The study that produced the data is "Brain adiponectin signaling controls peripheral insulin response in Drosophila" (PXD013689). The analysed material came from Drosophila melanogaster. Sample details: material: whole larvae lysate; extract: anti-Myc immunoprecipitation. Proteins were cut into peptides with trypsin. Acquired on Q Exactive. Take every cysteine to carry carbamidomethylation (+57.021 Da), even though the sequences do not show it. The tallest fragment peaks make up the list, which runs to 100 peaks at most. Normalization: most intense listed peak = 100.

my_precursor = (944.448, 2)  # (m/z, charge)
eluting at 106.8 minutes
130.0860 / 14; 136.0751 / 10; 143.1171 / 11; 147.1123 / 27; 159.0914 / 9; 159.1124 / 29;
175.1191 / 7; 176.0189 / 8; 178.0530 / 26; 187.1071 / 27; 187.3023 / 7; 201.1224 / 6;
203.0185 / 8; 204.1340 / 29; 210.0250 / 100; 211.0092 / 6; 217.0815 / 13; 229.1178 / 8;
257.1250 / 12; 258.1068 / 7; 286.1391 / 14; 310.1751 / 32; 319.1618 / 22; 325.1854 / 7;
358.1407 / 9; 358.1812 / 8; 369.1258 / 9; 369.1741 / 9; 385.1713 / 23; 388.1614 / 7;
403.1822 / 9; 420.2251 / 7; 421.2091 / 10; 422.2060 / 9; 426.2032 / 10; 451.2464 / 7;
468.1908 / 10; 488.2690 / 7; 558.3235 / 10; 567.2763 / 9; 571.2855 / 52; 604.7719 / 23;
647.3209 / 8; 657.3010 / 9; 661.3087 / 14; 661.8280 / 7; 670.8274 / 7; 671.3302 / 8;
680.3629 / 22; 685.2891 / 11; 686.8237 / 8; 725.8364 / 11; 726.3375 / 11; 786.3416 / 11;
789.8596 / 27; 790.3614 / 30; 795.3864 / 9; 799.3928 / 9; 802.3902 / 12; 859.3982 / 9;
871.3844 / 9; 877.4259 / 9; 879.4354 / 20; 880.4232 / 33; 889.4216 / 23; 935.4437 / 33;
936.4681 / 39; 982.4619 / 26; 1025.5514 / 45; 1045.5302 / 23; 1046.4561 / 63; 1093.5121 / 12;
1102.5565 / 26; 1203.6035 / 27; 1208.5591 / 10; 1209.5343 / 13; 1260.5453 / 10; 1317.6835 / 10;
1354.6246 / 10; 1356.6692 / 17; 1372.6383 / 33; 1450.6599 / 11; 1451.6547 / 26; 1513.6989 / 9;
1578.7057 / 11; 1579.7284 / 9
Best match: AVDFDHTGHLDLEQYK (confident)
Cleavages seen: 12 of 15
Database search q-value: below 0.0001
Protein's organism: Drosophila melanogaster
Observed mass: 1886.881 Da
Order taken from the database: A1-V2, F4-D5, H9-L10
Ions assigned: precursor-H2O++ (935.4437) | y2+ (310.1751) | b14++ iso1 (790.3614) | y10+ (1203.6035) | b14++ (789.8596) | y1+ (147.1123) | y9+ (1102.5565) | b11++ (604.7719) | y8+ (1045.5302) | y5+ (680.3629) | b3+ (286.1391) | y1-NH3+ (130.0860) | b12++ (661.3087) | b10+ (1093.5121) | b13+ (1450.6599) | b14+ (1578.7057) | b6+ (685.2891) | b13++ iso1 (726.3375) | b7+ (786.3416) | a2+ (143.1171) | b13++ (725.8364) | y3-NH3+ (421.2091) | imm. Y (136.0751) | y6+ (795.3864) | b15++ (871.3844) | y4+ (567.2763) | y14++ (859.3982) | a6+ (657.3010) | y11++ iso1 (671.3302) | y11-H2O++ (661.8280) | y11++ (670.8274) | y3-H2O+ (420.2251)